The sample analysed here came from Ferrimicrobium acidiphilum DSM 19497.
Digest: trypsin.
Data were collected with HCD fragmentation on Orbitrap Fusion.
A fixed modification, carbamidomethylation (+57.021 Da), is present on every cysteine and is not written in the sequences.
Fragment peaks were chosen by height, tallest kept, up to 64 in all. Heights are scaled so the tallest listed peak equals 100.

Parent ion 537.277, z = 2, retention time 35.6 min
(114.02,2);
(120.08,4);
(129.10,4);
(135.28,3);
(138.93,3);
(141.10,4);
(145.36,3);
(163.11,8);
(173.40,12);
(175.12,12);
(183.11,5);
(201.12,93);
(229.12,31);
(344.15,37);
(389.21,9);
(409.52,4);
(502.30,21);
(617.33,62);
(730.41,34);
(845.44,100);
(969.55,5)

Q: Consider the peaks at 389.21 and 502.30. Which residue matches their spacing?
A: Gap of 113.09 observed, consistent with residue mass 113.08 for leucine or isoleucine (L/I).

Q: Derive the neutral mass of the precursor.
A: Evaluating 2 × (m/z − 1.00728) gives 1072.539 Da.

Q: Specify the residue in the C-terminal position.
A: R = arginine.

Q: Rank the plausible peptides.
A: DLDIDLVDR (99%)

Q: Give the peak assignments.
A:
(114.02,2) [?];
(120.08,4) [?];
(129.10,4) [?];
(135.28,3) [?];
(138.93,3) [?];
(141.10,4) [?];
(145.36,3) [?];
(163.11,8) [?];
(173.40,12) [?];
(175.12,12) [y(1)];
(183.11,5) [?];
(201.12,93) [a(2)];
(229.12,31) [b(2)];
(344.15,37) [b(3)];
(389.21,9) [y(3)];
(409.52,4) [?];
(502.30,21) [y(4)];
(617.33,62) [y(5)];
(730.41,34) [y(6)];
(845.44,100) [y(7)];
(969.55,5) [?]

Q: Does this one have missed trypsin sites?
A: Count: 0.